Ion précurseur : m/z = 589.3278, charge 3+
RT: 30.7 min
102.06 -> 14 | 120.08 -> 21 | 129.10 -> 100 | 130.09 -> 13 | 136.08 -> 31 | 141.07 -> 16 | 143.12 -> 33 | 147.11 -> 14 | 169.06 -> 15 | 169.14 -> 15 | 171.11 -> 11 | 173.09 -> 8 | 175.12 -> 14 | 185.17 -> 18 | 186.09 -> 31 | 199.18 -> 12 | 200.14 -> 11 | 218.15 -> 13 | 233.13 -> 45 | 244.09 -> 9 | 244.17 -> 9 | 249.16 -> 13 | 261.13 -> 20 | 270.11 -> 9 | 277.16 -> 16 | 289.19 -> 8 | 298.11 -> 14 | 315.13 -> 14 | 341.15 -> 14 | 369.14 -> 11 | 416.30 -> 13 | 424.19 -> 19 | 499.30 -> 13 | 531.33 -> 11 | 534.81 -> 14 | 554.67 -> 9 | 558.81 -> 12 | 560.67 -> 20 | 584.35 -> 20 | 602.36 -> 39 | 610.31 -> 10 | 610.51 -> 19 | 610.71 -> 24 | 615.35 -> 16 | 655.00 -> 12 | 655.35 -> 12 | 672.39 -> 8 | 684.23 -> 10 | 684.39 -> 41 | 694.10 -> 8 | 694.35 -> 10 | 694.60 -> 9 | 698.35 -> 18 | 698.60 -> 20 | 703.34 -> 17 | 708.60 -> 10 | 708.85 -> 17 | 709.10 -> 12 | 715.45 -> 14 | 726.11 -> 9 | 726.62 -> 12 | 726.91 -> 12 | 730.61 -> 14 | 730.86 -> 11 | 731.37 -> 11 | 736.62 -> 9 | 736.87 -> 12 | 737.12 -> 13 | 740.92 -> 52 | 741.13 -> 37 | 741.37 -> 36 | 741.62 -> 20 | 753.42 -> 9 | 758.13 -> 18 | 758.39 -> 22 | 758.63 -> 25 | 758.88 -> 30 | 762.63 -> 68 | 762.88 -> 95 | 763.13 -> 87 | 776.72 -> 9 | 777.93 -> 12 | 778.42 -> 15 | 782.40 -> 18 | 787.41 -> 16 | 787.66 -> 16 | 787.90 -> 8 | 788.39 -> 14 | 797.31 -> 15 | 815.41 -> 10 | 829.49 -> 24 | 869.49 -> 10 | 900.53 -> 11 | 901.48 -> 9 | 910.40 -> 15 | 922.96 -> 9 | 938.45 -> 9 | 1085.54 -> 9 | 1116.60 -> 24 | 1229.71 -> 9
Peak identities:
175.12	y1+ +R
416.30	y3+ +IK
531.33	y4+ +D
602.36	y5+ +A
715.45	y6+ +L
829.49	y7+ +N
900.53	y8+ +A
1116.60	y10+ +DT
558.81	y10++
1229.71	y11+ +L
615.35	y11++
753.42	y13++ +YL
261.13	b2+ +M(ox)L
424.19	b3+ +Y
200.14	y3-NH3++
584.35	y5-H2O+
787.41	b14-H2O++
233.13	a2+
136.08	immonium Y
Top candidate: M(ox)LYLLDTANLADIKR, probability 99%
Modifications: oxidation on M1
Elemental formula: C78H132N20O24S
Calculated monoisotopic mass: 1764.9444 Da
Intensity explained: 19%
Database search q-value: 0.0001
Protein's organism: Acididesulfobacillus acetoxydans

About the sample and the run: The sample was prepared from Acididesulfobacillus acetoxydans. Recorded for this sample: strain: DSM 29876; material: cells; medium: anoxic basal medium with glycerol and yeast extract; time: mid-exponential phase; treatment: sulfate as electron acceptor (20 mM sulfate). For digestion, trypsin was used. Instrument = Orbitrap Exploris 480; fragmentation = HCD.